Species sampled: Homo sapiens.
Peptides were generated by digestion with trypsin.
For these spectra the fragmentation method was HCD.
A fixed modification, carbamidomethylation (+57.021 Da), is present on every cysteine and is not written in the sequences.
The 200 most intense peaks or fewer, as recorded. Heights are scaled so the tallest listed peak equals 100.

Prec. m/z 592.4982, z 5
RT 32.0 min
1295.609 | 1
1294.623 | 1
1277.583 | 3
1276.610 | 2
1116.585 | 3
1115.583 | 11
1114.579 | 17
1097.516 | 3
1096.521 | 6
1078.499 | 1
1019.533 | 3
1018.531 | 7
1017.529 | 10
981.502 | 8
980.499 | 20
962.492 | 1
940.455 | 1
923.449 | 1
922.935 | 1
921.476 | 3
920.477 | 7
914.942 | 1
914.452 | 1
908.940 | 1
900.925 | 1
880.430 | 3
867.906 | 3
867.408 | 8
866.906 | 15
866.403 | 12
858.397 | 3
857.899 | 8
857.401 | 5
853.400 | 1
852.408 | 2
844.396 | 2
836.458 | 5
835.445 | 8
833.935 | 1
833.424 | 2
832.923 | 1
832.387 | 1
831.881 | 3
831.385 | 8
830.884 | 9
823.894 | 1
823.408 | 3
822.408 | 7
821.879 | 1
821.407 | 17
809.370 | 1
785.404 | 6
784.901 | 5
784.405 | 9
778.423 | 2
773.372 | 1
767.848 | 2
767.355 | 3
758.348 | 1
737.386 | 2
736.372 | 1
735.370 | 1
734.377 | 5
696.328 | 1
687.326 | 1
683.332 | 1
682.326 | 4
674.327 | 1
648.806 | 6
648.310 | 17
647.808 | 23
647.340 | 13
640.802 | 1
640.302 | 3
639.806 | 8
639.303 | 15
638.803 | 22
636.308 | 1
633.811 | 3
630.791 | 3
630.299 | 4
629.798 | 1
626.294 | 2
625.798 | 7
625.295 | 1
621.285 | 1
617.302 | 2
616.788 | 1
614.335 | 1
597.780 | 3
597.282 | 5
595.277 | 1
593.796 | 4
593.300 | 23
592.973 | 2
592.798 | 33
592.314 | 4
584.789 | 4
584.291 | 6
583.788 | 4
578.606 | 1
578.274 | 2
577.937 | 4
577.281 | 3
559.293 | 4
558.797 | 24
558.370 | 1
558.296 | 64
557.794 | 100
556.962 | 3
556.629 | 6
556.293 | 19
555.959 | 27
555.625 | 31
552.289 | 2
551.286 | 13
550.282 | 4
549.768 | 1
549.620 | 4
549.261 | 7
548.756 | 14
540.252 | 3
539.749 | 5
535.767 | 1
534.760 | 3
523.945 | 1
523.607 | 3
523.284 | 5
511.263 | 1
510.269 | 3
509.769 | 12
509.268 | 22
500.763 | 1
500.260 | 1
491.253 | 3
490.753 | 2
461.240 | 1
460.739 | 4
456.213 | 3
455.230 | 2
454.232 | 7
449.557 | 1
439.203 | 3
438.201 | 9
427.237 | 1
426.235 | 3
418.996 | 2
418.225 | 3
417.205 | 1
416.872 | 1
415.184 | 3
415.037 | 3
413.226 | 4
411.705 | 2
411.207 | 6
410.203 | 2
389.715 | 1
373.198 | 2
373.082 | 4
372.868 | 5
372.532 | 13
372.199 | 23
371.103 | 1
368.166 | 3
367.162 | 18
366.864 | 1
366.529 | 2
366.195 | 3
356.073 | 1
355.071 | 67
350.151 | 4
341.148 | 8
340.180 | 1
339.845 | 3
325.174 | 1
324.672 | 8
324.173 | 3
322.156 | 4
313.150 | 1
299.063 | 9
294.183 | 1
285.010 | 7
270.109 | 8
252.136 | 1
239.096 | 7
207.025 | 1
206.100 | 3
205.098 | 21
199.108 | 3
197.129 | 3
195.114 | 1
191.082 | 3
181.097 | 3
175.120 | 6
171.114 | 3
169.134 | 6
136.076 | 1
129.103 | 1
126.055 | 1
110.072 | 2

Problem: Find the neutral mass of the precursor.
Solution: 2957.455 Da, which is the difference m/z − 1.00728 multiplied by 5.

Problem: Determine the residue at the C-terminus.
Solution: R, arginine.

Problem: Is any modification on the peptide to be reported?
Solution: No, there is none to report.

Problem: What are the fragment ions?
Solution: imm(H) 110.07 | internal-PV-CO 169.13 | internal-PT-CO 171.11 | y1+ 175.12 | internal-PT-H2O 181.10 | internal-PP 195.11 | internal-PV 197.13 | internal-PT 199.11 | internal-PPG 252.14 | internal-PGD 270.11 | internal-PPV 294.18 | y5++ 324.17 | y9+++ 339.85 | y9+++ isotope 340.18 | internal-PGDA 341.15 | internal-PPGD 367.16 | internal-PPGD isotope 368.17 | y10+++ 372.20 | y10+++ isotope 372.53 | y10+++ 2nd isotope 372.87 | y10+++ 3rd isotope 373.20 | y7++ 411.21 | y7++ isotope 411.71 | y3+ 413.23 | internal-PTSE 415.18 | internal-PPGDA 438.20 | internal-PPGDA isotope 439.20 | internal-PGDAL 454.23 | y8++ 460.74 | y8++ isotope 461.24 | y9-H2O++ 500.26 | y9-H2O++ isotope 500.76 | y9++ 509.27 | y9++ isotope 509.77 | y9++ 2nd isotope 510.27 | b10-H2O++ 539.75 | b10-H2O++ isotope 540.25 | b10++ 548.76 | b10++ isotope 549.26 | y4+ 550.28 | internal-PPGDAL 551.29 | internal-PPGDAL isotope 552.29 | y16+++ 555.63 | y16+++ isotope 555.96 | y16+++ 2nd isotope 556.29 | y16+++ 3rd isotope 556.63 | y10++ 557.79 | y10++ isotope 558.30 | y10++ 2nd isotope 558.80 | b5-H2O+ 577.28 | b17+++ 577.94 | b17+++ isotope 578.27 | b17+++ 2nd isotope 578.61 | b11++ 597.28 | b11++ isotope 597.78 | y11++ 614.34 | b12-H2O++ 638.80 | b12-H2O++ isotope 639.30 | b12-H2O++ 2nd isotope 639.81 | b12-H2O++ 3rd isotope 640.30 | y5+ 647.34 | b12++ 647.81 | b12++ isotope 648.31 | b12++ 2nd isotope 648.81 | b6+ 682.33 | b6+ isotope 683.33 | b13-H2O++ 687.33 | b13++ 696.33 | y6+ 734.38 | b15++ 773.37 | y15++ 784.41 | y15++ isotope 784.90 | y15++ 2nd isotope 785.40 | y7+ 821.41 | b16-H2O++ 821.88 | y7+ isotope 822.41 | y7+ 2nd isotope 823.41 | b16++ 830.88 | b16++ isotope 831.39 | b16++ 2nd isotope 831.88 | b16++ 3rd isotope 832.39 | y16++ 832.92 | b17-H2O++ 857.40 | b17-NH3++ 857.90 | b17-NH3++ isotope 858.40 | b17++ 866.40 | b17++ isotope 866.91 | b17++ 2nd isotope 867.41 | b17++ 3rd isotope 867.91 | b8+ 880.43 | y8+ 920.48 | y8+ isotope 921.48 | b18++ 922.94 | y9+ 1017.53 | y9+ isotope 1018.53 | y9+ 2nd isotope 1019.53 | b10-H2O+ 1078.50 | y10+ 1114.58 | y10+ isotope 1115.58 | y10+ 2nd isotope 1116.59 | b12-H2O+ 1276.61 | b12-NH3+ 1277.58

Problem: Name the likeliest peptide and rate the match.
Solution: NSQKHSPTSEPTPPGDALPPVSSPHTHR (99%)

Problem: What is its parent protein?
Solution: Epidermal growth factor receptor kinase substrate 8-like protein 2 (EPS8L2, Q9H6S3), residues 458 to 485.

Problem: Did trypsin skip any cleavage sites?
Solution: Missed sites: 1, after K4.